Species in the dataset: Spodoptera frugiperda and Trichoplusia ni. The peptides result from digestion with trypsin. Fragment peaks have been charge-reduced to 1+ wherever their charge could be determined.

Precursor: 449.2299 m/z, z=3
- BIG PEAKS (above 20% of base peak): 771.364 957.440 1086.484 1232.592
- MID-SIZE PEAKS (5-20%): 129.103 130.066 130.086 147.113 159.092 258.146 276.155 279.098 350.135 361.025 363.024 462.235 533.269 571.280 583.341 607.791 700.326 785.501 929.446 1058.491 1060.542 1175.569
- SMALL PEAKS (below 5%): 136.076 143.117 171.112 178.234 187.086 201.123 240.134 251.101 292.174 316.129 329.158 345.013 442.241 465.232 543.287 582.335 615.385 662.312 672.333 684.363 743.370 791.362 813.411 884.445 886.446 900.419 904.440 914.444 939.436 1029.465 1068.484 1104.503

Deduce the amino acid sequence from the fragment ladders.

For precursor m/z 449.2299 and charge 3+: neutral mass 1344.668 Da.

y ladder from the C-terminus, baseline water + proton = 19.018:
y1 147.113: +128.095 = K
y2 276.155: +129.042 = E
y3 462.235: +186.080 = W
y4 533.269: +71.034 = A
y5 662.312: +129.043 = E
y6 791.362: +129.050 = E
y7 904.440: +113.078 = L/I
y8 1060.542: +156.102 = R
y9 1175.569: +115.027 = D
y10 1232.592: +57.023 = G
Interval from the last y ion to the full peptide (MH+): 113.08 = L/I

For the b series, read from the N-terminus and start from a proton (1.007):
b2 171.112: +170.105 = a gap, perhaps A + V, or G + L/I
b4 442.241: +271.129 = a gap, perhaps D + R
b6 684.363: +242.122 = a gap, perhaps E + L/I, or K + N
b7 813.411: +129.048 = E
b8 884.445: +71.034 = A
From: last b ion; to: whole peptide (MH+ - H2O); difference: 443.22 = unidentified residues

The peptide assignment is LGDRLEEAWEK, for which the calculated mass is 1344.667 Da. Telling L from I takes more than these masses.

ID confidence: very high, 99%
Marked peaks:
129.103 y1-H2O
130.066 y2-NH3^2
130.086 y1-NH3
143.117 a2
147.113 y1
159.092 imm W
171.112 b2
258.146 a3
276.155 y2
316.129 int(WE)
329.158 int(GDR)
442.241 b4
462.235 y3
533.269 y4
607.791 y10-H2O^2
662.312 y5
684.363 b6
791.362 y6
813.411 b7
884.445 b8
904.440 y7
1060.542 y8
1175.569 y9
1232.592 y10